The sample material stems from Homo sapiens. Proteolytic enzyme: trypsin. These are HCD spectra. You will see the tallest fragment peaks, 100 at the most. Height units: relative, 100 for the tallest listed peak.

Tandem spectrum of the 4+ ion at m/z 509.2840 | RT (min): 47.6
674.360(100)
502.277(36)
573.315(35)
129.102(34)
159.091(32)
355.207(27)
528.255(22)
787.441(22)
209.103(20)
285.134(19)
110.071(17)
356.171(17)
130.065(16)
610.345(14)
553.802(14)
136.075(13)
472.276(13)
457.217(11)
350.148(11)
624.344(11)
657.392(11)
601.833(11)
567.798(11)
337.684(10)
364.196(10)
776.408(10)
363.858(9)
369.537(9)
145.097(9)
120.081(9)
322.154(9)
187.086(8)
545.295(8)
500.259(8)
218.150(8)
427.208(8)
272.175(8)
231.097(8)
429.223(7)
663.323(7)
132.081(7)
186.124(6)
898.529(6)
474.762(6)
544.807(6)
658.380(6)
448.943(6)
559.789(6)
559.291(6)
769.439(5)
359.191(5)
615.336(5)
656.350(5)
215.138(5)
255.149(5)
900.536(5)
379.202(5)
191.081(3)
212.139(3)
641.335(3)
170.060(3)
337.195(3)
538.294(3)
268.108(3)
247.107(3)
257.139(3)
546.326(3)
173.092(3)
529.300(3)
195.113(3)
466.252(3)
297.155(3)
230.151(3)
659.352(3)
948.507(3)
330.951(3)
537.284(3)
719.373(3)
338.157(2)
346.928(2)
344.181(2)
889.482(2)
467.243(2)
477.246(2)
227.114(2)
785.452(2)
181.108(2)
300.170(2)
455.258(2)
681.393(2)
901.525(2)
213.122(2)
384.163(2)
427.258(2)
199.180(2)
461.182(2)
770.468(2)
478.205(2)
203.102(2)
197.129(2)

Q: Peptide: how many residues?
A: 17 residues in total.

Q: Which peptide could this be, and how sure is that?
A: KTELGKQYWLITAFHAK (0.99)

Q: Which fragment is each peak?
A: y2 (218.150); y3 (355.207); y4 (502.277); y5 (573.315); y6 (674.360); y6^2+ (337.684); y7 (787.441); y8 (900.536); b2 (230.151); b3 (359.191); b4 (472.276); b5 (529.300); b6 (657.392); b7 (785.452); b8 (948.507); b8^2+ (474.762); b9^2+ (567.798); b10^2+ (624.344); y1-18 (129.102); y3-18 (337.195); y6-18 (656.350); y7-18 (769.439); b2-18 (212.139); b2-17 (213.122); b8-17^2+ (466.252); b9-17^2+ (559.291); b10-18^2+ (615.336); int(TA-28) (145.097); int(TA) (173.092); int(HA-28) (181.108); int(GK) (186.124); int(IT-18) (197.129); int(TE-28) (203.102); int(HA) (209.103); int(IT) (215.138); int(TE) (231.097); int(FH-28) (257.139); int(WL-28) (272.175); int(FH) (285.134); int(WL) (300.170); int(YW-28) (322.154); int(TEL) (344.181); int(YW) (350.148); int(AFH) (356.171); int(AFHA) (427.208); int(TAFH) (457.217); int(GKQY) (477.246); int(QYW) (478.205); imm. H (110.071); imm. F (120.081); imm. Y (136.075); imm. W (159.091); b9-17^2+ iso1 (559.789)

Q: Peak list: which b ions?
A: b2, b3, b4, b5, b6, b7, b8, b9 and b10.

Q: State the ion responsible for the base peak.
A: m/z 674.360 corresponds to y6, i.e. the last 6 residues (TAFHAK), charge 1+.